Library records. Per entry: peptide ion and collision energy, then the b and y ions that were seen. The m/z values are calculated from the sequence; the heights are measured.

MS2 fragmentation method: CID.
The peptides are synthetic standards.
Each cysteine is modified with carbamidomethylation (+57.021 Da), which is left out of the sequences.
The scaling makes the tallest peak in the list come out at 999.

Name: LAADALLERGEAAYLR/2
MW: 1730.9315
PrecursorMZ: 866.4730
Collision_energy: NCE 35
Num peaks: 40
256.17 2 b3
288.20 6 y2
371.19 12 b4
442.23 18 b5
451.27 14 y3
468.26 74 y8(2+)
477.27 1 b9(2+)
522.30 22 y4
532.78 8 y9(2+)
555.31 19 b6
570.31 5 b11(2+)
589.32 9 y10(2+)
593.34 153 y5
605.82 19 b12(2+)
641.34 8 b13(2+)
645.86 12 y11(2+)
668.40 8 b7
681.38 999 y12(2+)
722.38 20 y6
738.89 42 y13(2+)
774.41 19 y14(2+)
779.40 148 y7
779.42 148 b15(2+)
797.44 10 b8
809.93 15 y15(2+)
935.51 38 y8
953.54 40 b9
1010.56 11 b10
1064.55 5 y9
1139.61 131 b11
1177.63 5 y10
1210.64 33 b12
1281.68 55 b13
1290.72 2 y11
1361.75 1 y12
1444.74 40 b14
1476.78 1 y13
1547.82 1 y14
1557.83 69 b15
1618.85 1 y15

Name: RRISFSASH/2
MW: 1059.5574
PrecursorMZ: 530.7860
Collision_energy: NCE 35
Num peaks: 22
156.08 154 y1
201.09 23 y4(2+)
243.11 130 y2
257.17 6 b4(2+)
313.21 133 b2
314.15 43 y3
374.22 47 b6(2+)
374.68 17 y7(2+)
401.18 100 y4
409.74 160 b7(2+)
426.29 45 b3
452.74 76 y8(2+)
453.25 999 b8(2+)
513.33 819 b4
548.25 84 y5
635.28 53 y6
660.39 19 b5
747.43 16 b6
748.36 92 y7
818.46 42 b7
904.46 83 y8
905.50 144 b8

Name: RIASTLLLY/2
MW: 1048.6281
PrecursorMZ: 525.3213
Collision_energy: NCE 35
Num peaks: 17
182.08 104 y1
265.16 1 b5(2+)
270.19 4 b2
295.17 221 y2
321.70 6 b6(2+)
341.23 11 b3
378.24 251 b7(2+)
408.25 38 y3
428.26 5 b4
434.78 999 b8(2+)
529.31 2 b5
622.38 4 y5
642.39 84 b6
709.41 4 y6
755.48 564 b7
780.45 2 y7
868.56 287 b8

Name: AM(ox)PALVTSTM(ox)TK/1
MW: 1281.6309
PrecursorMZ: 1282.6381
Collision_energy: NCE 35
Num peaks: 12
496.24 87 y4
500.25 43 b5
583.28 272 y5
599.32 94 b6
684.32 744 y6
700.37 81 b7
783.39 402 y7
787.40 58 b8
888.45 57 b9
896.48 79 y8
1064.57 999 y10
1136.53 526 b11

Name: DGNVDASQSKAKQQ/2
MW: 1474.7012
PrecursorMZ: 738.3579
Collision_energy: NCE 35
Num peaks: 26
275.14 97 y2
287.10 103 b3
386.17 114 b4
403.23 68 y3
474.27 159 y4
488.26 58 y9(2+)
501.19 150 b5
537.25 95 b11(2+)
545.78 87 y10(2+)
572.23 31 b6
595.31 37 y11(2+)
601.29 46 b12(2+)
602.36 179 y5
652.33 47 y12(2+)
665.32 536 b13(2+)
680.84 999 y13(2+)
689.39 196 y6
787.32 76 b8
817.45 62 y7
904.48 139 y8
975.52 412 y9
1002.45 49 b10
1073.49 218 b11
1090.55 223 y10
1201.58 162 b12
1329.64 15 b13

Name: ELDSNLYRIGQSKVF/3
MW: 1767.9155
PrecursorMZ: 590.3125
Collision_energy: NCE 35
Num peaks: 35
166.09 45 y1
197.13 49 y3(2+)
243.13 38 b2
265.15 137 y2
304.67 54 y5(2+)
333.18 58 y6(2+)
358.16 13 b3
393.25 97 y3
445.19 16 b4
467.78 615 y8(2+)
480.28 266 y4
549.31 948 y9(2+)
552.79 55 b9(2+)
559.24 59 b5
581.30 169 b10(2+)
605.85 401 y10(2+)
608.34 407 y5
645.33 65 b11(2+)
662.87 601 y11(2+)
665.36 691 y6
672.32 47 b6
688.84 51 b12(2+)
706.39 388 y12(2+)
752.89 246 b13(2+)
763.90 965 y13(2+)
778.45 178 y7
802.43 999 b14(2+)
820.44 21 y14(2+)
835.38 24 b7
934.55 4 y8
991.48 10 b8
1104.57 4 b9
1161.59 1 b10
1210.69 6 y10
1376.68 1 b12

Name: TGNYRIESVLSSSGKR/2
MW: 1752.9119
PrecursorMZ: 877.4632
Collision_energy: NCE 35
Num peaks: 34
273.12 24 b3
303.21 26 y2
360.24 30 y3
417.25 10 y8(2+)
436.18 43 b4
447.27 52 y4
510.76 2 b9(2+)
525.28 11 y10(2+)
534.30 65 y5
567.30 3 b10(2+)
592.28 211 b5
621.33 170 y6
654.33 10 b12(2+)
659.88 47 y12(2+)
705.37 54 b6
726.36 25 b14(2+)
734.42 253 y7
741.41 179 y13(2+)
790.41 181 b15(2+)
798.43 165 y14(2+)
826.94 63 y15(2+)
833.48 149 y8
834.41 699 b7
920.52 802 y9
921.44 275 b8
1020.51 164 b9
1049.56 390 y10
1133.59 171 b10
1162.64 537 y11
1220.63 92 b11
1307.66 69 b12
1394.69 65 b13
1451.71 110 b14
1579.81 999 b15

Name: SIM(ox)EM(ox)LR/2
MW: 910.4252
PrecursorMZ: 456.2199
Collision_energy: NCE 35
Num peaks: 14
175.12 44 y1
201.12 189 b2
282.64 1 y4(2+)
288.20 77 y2
348.16 98 b3
356.16 772 y5(2+)
412.70 47 y6(2+)
435.24 61 y3
477.20 18 b4
564.28 315 y4
624.24 42 b5
711.32 999 y5
737.32 44 b6
824.40 1 y6